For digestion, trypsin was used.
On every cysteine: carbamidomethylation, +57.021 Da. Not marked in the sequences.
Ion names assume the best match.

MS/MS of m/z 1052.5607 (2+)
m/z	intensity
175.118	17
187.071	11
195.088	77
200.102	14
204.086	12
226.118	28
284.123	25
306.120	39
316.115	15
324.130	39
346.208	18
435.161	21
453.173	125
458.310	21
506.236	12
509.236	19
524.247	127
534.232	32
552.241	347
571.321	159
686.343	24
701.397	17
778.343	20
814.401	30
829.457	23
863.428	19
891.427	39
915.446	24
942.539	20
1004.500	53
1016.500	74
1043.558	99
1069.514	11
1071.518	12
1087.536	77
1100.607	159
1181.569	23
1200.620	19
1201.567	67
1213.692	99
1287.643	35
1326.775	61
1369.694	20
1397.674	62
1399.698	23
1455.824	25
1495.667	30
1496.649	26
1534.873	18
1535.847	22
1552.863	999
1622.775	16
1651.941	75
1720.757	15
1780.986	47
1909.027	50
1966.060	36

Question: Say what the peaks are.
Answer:
- 175.118: y1
- 458.310: y4
- 701.397: y6
- 829.457: y7
- 942.539: y8
- 1100.607: y10
- 1213.692: y11
- 1326.775: y12
- 1455.824: y13
- 1552.863: y14
- 1651.941: y15
- 1780.986: y16
- 195.088: b2
- 324.130: b3
- 453.173: b4
- 552.241: b5
- 778.343: b7
- 891.427: b8
- 1004.500: b9
- 1534.873: y14-H2O
- 1535.847: y14-NH3
- 306.120: b3-H2O
- 435.161: b4-H2O
- 534.232: b5-H2O
- 524.247: a5
- 863.428: a8
- 1043.558: precursor-H2O^2
- 187.071: int(GE)
- 316.115: int(GEE)

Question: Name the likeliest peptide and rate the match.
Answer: HGEEVPELLGTIQNELGIR
ID confidence: confident, 99%

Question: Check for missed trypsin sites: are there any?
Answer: Missed sites: 0.

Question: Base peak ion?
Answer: It is y14 at m/z 1552.863: the last 14 residues (PELLGTIQNELGIR), charge 1+.